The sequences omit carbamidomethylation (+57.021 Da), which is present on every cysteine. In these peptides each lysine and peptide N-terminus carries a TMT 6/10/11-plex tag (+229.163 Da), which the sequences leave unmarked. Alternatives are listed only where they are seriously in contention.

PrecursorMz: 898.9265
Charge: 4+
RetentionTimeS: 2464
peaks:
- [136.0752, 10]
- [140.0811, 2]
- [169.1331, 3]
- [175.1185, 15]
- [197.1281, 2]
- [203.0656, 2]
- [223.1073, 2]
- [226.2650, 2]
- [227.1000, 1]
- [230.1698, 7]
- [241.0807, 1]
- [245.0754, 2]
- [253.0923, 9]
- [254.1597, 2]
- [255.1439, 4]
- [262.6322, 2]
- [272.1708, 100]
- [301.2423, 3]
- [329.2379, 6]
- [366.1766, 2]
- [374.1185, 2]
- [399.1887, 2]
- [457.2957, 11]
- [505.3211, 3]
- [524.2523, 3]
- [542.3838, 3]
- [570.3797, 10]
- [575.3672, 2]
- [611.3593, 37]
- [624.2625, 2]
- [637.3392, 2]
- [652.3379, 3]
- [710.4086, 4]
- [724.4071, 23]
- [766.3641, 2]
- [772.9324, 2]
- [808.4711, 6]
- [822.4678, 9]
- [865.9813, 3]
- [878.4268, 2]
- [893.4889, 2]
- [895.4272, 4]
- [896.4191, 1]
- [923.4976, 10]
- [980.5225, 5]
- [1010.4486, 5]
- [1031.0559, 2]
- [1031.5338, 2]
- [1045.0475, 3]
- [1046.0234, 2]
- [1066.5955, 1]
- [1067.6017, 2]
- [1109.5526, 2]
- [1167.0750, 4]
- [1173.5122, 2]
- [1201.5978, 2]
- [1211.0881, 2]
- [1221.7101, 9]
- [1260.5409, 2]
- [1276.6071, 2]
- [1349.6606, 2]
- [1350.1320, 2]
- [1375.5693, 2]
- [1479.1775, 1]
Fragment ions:
175.12	y1 +R
272.17	y2 +P
524.25	y4 +HD
262.63	y4 2+
637.34	y5 +I
895.43	y7 +EE
1010.45	y8 +D
1173.51	y9 +Y
1260.54	y10 +S
1375.57	y11 +D
329.24	b1 +V
457.30	b2 +Q
570.38	b3 +I
505.32	b7 2+
1221.71	b9 +PD
611.36	b9 2+
724.41	b11 2+ +PE
772.93	b12 2+ +P
822.47	b13 2+ +V
865.98	b14 2+ +S
923.50	b15 2+ +D
980.52	b16 2+ +N
1045.05	b17 2+ +E
1109.55	b18 2+ +E
1167.08	b19 2+ +D
254.16	y2-H2O
255.14	y2-NH3
301.24	a1
542.38	a3
169.13	int PV-CO
197.13	int PV
203.07	int SD
227.10	int PE
245.08	int ED
253.09	int HD
366.18	int IHD
374.12	int EED
399.19	int PVSD
652.34	int PVSRPD
136.08	imm. Y
230.17	intact tag
Suggested sequence: VQIPVSRPDPEPVSDNEEDSYDEEIHDPR
Probability: 99%
Competing matches: n/a
Modifications: only the fixed ones
Formula: C150[13C]4H235N40[15N]O58
Precursor error: -1.0 ppm
Backbone bonds with an ion: 21 of 28
Source protein: Tight junction protein 1 (TJP1, Q07157)
Location: 112-140
Organism: Homo sapiens
Precursor neutral mass: 3591.677 Da
Residues whose order the peaks leave open: P4-R7, P8-D9, P10-E11, H26-D27

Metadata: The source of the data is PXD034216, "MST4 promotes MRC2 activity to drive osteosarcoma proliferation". The sample was obtained from Homo sapiens. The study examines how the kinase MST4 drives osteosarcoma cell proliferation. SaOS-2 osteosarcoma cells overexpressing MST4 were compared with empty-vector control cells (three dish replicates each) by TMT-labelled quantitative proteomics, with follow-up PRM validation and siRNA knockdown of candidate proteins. Experimental condition: strain: SaOS-2; material: osteosarcoma cells; tmt mix: MST4 overexpression and empty vector control, three replicates each. Digestion was done with trypsin. Setup: Orbitrap Fusion, HCD.